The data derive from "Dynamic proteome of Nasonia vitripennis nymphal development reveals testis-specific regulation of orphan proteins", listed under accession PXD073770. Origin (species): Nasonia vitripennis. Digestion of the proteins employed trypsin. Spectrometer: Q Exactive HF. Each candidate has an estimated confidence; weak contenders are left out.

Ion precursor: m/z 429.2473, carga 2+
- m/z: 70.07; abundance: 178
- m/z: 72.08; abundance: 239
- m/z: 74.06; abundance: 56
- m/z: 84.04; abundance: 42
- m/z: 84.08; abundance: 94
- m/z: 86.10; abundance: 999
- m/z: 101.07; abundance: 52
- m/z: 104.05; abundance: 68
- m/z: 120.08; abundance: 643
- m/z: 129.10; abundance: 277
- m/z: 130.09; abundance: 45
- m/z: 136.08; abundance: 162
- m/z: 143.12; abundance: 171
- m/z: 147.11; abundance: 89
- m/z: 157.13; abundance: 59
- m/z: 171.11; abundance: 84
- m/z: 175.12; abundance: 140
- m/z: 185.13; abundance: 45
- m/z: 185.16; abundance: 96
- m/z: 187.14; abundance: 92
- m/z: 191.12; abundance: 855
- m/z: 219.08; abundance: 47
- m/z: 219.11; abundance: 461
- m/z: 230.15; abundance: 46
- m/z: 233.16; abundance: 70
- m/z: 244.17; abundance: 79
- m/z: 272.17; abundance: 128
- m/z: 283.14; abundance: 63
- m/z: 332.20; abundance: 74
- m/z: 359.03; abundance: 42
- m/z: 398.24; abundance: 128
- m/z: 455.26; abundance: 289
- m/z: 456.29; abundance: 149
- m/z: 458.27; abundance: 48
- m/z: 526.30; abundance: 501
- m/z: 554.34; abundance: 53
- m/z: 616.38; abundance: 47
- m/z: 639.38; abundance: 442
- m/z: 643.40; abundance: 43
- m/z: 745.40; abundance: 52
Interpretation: AFLAGPGPK
Confidence: almost certain, 99%
Mods: none
Elemental formula: C41H64N10O10
Calculated mass: 856.4807 Da
Mass error: -0.7 ppm
Bonds covered: 6 of 8
Measured neutral mass: 856.480 Da
Order taken from the database: A1-F2, P6-G7
Peak labels:
- 147.11: y1 +K
- 244.17: y2 +P
- 398.24: y4 +PG
- 455.26: y5 +G
- 526.30: y6 +A
- 639.38: y7 +L
- 219.11: b2 +AF
- 332.20: b3 +L
- 129.10: y1-H2O
- 130.09: y1-NH3
- 191.12: a2
- 157.13: LA-CO internal
- 185.13: LA internal
- 70.07: immonium P
- 84.08: immonium K-NH3
- 86.10: immonium L/I
- 120.08: immonium F